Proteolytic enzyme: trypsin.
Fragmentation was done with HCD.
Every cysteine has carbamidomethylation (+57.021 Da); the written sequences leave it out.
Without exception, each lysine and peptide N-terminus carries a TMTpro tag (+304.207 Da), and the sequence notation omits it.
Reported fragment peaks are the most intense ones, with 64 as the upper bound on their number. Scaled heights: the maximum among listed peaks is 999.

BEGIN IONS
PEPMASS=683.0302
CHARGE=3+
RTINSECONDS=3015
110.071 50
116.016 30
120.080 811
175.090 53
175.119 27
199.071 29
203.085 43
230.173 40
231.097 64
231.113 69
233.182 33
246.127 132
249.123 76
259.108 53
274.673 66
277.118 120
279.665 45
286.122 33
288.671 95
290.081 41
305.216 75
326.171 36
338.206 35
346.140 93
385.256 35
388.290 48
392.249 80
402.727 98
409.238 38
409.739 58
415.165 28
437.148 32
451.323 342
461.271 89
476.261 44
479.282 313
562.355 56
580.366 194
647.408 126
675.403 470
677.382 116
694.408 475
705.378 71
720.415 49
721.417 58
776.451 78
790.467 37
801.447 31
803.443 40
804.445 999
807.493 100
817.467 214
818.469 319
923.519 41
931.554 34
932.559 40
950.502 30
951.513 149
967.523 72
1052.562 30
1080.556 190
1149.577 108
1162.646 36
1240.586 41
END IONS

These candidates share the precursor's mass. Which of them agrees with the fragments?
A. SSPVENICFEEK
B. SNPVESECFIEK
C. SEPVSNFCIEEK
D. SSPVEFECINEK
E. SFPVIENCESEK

Choice D (SSPVEFECINEK).

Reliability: 99%
Fragment matches:
Imm-F: 120.080
int EF-CO: 249.123
int EF-H2O: 259.108
int EF: 277.118
int EC: 290.081
whole tag: 305.216
int PVE: 326.171
b1: 392.249
int FEC: 437.148
y1: 451.323
b2-H2O: 461.271
b2: 479.282
y2-H2O: 562.355
y2: 580.366
a4: 647.408
b4: 675.403
y3-NH3: 677.382
y3: 694.408
a5: 776.451
y4-NH3: 790.467
b5: 804.445
y4: 807.493
a6: 923.519
y5-NH3: 950.502
b6: 951.513
y5: 967.523
a7: 1052.562
b7: 1080.556
b8: 1240.586